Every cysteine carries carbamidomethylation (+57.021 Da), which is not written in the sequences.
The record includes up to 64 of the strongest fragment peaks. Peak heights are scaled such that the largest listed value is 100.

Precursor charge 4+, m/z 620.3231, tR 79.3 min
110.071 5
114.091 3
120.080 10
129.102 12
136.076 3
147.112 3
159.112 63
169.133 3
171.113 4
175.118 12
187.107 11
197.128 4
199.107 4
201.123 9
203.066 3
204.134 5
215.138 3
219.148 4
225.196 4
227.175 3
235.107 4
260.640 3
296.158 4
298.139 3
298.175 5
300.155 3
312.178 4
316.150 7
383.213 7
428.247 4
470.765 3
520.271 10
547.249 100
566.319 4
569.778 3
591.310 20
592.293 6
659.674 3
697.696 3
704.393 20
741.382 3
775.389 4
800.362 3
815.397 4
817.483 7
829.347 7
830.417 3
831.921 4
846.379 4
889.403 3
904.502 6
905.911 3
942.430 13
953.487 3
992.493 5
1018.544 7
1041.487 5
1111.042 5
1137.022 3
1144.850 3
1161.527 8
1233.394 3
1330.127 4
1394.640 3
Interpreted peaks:
ion	m/z
immonium H	110.071
a2	159.112
y1	175.118
b2	187.107
y4++	260.640
y5++	296.158
internal SDL-H2O	298.139
internal DLA	300.155
y2	312.178
internal SDL	316.150
y3	383.213
internal LADK	428.247
y4	520.271
y10++	566.319
y5	591.310
y18+++	659.674
y6	704.393
y14++	775.389
y7	817.483
y15++	831.921
y8	904.502
y17++	953.487
y9	1018.544
Candidate: SVSDLADKLSTDDLNSLIAHAHR
Posterior probability: 0.99
Theoretical neutral mass: 2477.2510 Da
Mass error: +4.9 ppm
Bonds covered: 15 of 22
From protein: MICOS complex subunit MIC60 (IMMT, Q16891)
Residues: 388-410
Protein's organism: Homo sapiens

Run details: The sample originates from Homo sapiens. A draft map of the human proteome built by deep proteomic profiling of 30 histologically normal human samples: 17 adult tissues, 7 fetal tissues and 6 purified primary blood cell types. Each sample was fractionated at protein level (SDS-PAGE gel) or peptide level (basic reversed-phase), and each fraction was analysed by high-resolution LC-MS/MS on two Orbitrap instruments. Sample conditions: clinical group: histologically normal; time: adult; material: heart; extract: SDS-PAGE gel protein fractionation; method: gel fractionation, LTQ Orbitrap Elite; fraction: 09. Fragmentation mode: HCD.